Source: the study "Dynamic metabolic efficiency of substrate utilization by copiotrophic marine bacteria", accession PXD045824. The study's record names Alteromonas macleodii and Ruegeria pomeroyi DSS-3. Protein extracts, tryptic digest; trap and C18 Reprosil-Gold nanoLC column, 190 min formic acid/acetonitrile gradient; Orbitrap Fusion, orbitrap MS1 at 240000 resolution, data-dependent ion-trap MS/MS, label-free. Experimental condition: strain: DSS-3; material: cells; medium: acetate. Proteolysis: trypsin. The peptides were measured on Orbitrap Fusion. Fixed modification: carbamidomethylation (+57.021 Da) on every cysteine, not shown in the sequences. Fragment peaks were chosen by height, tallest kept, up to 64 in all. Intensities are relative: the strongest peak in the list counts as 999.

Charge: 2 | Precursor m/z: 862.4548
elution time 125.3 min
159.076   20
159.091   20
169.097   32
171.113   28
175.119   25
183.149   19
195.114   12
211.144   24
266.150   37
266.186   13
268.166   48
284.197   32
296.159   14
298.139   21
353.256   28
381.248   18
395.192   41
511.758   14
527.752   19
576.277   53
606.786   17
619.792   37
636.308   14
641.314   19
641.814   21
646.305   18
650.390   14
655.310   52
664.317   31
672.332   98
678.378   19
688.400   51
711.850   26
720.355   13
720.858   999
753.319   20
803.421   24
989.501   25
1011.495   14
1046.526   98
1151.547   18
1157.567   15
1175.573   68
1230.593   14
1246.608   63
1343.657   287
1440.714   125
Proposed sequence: LGLPPAEGWDRLESAL
ID confidence: firm, 99%
Mods: none
Theoretical neutral mass: 1722.8941 Da
Precursor error: +0.6 ppm
Bonds covered: 9 of 15
Protein match: threonine-phosphate decarboxylase (cobC, Q3V7J2)
Location: 314-329
Organism: Ruegeria pomeroyi
Measured neutral mass: 1722.895 Da
Fragment annotation: 159.076 -> internal SA, 159.091 -> imm(W), 169.097 -> internal PA, 171.113 -> b2+, 183.149 -> internal LP-CO, 195.114 -> internal PP, 211.144 -> internal LP, 266.150 -> internal PPA, 266.186 -> b3-H2O+, 268.166 -> internal GLP, 284.197 -> b3+, 298.139 -> internal PAE, 353.256 -> a4+, 381.248 -> b4+, 395.192 -> internal PPAE, 650.390 -> a7+, 672.332 -> y12++, 678.378 -> b7+, 688.400 -> y6+, 711.850 -> y13-H2O++, 720.858 -> y13++, 803.421 -> y7+, 989.501 -> y8+, 1046.526 -> y9+, 1157.567 -> y10-H2O+, 1175.573 -> y10+, 1246.608 -> y11+, 1343.657 -> y12+, 1440.714 -> y13+